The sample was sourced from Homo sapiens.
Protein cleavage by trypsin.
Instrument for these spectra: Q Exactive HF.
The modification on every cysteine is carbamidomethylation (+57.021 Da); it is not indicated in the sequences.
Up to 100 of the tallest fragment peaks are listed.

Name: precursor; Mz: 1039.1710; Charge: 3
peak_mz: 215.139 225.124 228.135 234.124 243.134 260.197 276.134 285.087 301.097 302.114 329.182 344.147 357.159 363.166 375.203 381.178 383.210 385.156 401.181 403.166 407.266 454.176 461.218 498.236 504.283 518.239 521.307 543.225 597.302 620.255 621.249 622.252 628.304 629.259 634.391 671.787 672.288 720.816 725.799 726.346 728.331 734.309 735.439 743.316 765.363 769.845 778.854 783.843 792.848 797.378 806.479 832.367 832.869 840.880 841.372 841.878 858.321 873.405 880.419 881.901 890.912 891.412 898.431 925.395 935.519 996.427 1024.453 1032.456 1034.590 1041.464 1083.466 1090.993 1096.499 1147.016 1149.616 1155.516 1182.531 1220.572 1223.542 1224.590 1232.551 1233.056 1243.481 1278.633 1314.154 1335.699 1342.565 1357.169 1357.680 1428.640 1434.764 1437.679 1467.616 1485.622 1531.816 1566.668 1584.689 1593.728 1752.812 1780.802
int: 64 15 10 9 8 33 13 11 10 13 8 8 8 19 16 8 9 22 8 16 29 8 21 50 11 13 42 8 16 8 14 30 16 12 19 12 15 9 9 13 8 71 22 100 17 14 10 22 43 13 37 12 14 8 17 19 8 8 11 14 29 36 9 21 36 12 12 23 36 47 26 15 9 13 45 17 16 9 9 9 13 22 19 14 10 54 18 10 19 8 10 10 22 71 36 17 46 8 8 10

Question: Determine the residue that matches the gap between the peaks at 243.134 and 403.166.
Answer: The separation is 160.032, consistent with cysteine (C) with carbamidomethylation at residue mass 160.031.

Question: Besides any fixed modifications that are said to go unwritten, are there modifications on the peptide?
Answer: No, none to report.

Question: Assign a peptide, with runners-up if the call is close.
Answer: ELCSACHNERLDVPVWDVEATLNFLK 0.99

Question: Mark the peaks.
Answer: 215.14: a_2, 225.12: b_2-H2O, 228.14: LN internal, 243.13: b_2, 260.20: y_2, 302.11: WD internal, 329.18: TLN internal, 344.15: DVE internal, 375.20: LNF internal, 383.21: PVW internal, 385.16: b_3-H2O, 401.18: VWD internal, 403.17: b_3, 407.27: y_3, 498.24: PVWD internal, 504.28: y_4-NH3, 521.31: y_4, 543.23: b_5-H2O, 597.30: PVWDV internal, 620.26: b_10-H2O 2+, 629.26: b_10 2+, 634.39: y_5, 726.35: PVWDVE internal, 734.31: b_12-H2O 2+, 735.44: y_6, 743.32: b_12 2+, 783.84: b_13-H2O 2+, 792.85: b_13 2+, 806.48: y_7, 832.37: b_14-H2O 2+, 832.87: b_14-NH3 2+, 841.37: b_14 2+, 841.88: b_14 2+ isotope, 858.32: b_7, 881.90: b_15-H2O 2+, 890.91: b_15 2+, 891.41: b_15 2+ isotope, 935.52: y_8, 1032.46: b_17-H2O 2+, 1034.59: y_9, 1041.46: b_17 2+, 1090.99: b_18 2+, 1147.02: b_19-NH3 2+, 1149.62: y_10, 1155.52: b_19 2+, 1182.53: b_20-NH3 2+, 1232.55: b_21-H2O 2+, 1233.06: b_21-NH3 2+, 1335.70: y_11, 1357.17: y_23 2+, 1357.68: y_23 2+ isotope, 1434.76: y_12, 1467.62: b_12-H2O, 1485.62: b_12, 1531.82: y_13, 1566.67: b_13-H2O, 1584.69: b_13, 1752.81: a_15, 1780.80: b_15

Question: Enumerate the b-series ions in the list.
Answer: b2, b3, b7, b10, b12, b13, b14, b15, b17, b18 and b19.

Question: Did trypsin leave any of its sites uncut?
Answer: Cleavage did not occur after R10; the total is 1.

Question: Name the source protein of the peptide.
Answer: Sulfhydryl oxidase 1 (QSOX1, O00391), residues 507 to 532.

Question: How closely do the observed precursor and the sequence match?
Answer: Theoretical m/z 1039.1707; mass error +0.3 ppm.